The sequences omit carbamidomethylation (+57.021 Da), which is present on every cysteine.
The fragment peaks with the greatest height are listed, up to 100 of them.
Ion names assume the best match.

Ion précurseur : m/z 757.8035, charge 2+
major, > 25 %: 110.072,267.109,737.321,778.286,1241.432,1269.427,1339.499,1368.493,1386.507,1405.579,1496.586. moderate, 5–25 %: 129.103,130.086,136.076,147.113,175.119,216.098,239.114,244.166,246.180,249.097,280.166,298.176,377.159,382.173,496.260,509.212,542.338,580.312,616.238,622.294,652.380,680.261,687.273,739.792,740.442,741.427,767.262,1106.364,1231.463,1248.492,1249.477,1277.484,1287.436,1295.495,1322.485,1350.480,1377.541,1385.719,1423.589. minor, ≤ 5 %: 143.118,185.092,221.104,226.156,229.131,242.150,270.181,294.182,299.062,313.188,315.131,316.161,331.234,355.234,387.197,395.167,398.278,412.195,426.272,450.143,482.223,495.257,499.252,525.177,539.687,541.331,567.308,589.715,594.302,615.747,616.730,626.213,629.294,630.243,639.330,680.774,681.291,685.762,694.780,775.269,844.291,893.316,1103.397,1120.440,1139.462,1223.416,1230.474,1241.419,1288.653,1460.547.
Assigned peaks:
147.11  y1
246.18  y2
580.31  y6
893.32  y8
1120.44  y10
1248.49  y11
1377.54  y12
267.11  b2
395.17  b3
509.21  b4
622.29  b5
775.27  b6
525.18  b9 2+
1106.36  b10
1269.43  b11
1368.49  b12
129.10  y1-H2O
130.09  y1-NH3
1231.46  y11-NH3
615.75  y11-H2O 2+
616.24  y11-NH3 2+
249.10  b2-H2O
377.16  b3-H2O
626.21  b11-H2O 2+
1350.48  b12-H2O
239.11  a2
594.30  a5
1241.43  a11
110.07  imm(H)
136.08  imm(Y)
Ranked matches:
1. HEQNIDCGGGYVK and a calcium ion in place of two protons (+37.947 Da), position not fixed by the fragments [probable, 90%]
Source protein: Calreticulin (Calr, P14211)
Location: 99-111
Taxon: Mus musculus
Measured neutral mass: 1513.592 Da

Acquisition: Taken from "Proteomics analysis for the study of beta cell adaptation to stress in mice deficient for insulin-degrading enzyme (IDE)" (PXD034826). Sample origin: Mus musculus. Sample conditions: strain: NOD; material: pancreatic islets. Protease: trypsin. Data acquired on timsTOF. Fragment m/z values are singly charged equivalents where a charge could be assigned, and as recorded otherwise.